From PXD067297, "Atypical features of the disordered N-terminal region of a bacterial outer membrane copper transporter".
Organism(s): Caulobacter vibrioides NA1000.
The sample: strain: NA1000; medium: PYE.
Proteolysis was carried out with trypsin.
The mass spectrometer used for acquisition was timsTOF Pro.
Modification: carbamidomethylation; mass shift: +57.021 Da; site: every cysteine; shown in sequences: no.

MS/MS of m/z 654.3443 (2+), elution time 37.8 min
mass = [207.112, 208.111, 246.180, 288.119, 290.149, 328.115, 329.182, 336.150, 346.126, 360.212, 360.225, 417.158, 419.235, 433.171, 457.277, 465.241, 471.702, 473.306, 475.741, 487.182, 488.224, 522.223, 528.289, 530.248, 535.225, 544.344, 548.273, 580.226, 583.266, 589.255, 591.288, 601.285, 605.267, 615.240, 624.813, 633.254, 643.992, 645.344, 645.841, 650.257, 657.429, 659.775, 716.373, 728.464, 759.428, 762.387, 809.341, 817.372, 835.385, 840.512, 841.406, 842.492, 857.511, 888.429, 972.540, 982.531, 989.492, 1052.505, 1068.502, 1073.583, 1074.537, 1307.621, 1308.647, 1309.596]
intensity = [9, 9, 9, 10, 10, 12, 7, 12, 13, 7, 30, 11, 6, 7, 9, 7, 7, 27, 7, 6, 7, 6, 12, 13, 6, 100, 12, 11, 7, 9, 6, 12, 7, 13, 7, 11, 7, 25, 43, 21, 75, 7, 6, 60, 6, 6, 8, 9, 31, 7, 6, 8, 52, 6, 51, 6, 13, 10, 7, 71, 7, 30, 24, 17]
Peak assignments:
246.180 → y2 +VK
360.225 → y3 +N
473.306 → y4 +I
544.344 → y5 +A
657.429 → y6 +L
728.464 → y7 +A
857.511 → y8 +E
972.540 → y9 +D
1073.583 → y10 +T
336.150 → b3 +SFT
580.226 → b5 +DE
835.385 → b8 +ALA
528.289 → y10-H2O 2+
433.171 → b4-H2O
633.254 → b6-H2O
817.372 → b8-H2O
207.112 → a2
645.344 → parent-H2O 2+
645.841 → parent-NH3 2+
328.115 → TDE-H2O internal
346.126 → TDE internal
417.158 → TDEA internal
Sequence: SFTDEALAINVK (99%)
Modifications: none | Elemental formula: C58H94N14O20 | Calculated mass: 1306.6769 Da | Precursor mass error: -2.2 ppm | Matched intensity: 63% | Bond coverage: 9 of 11 | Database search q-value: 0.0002 | Residues the ladder does not order: S1-F2, V11-K12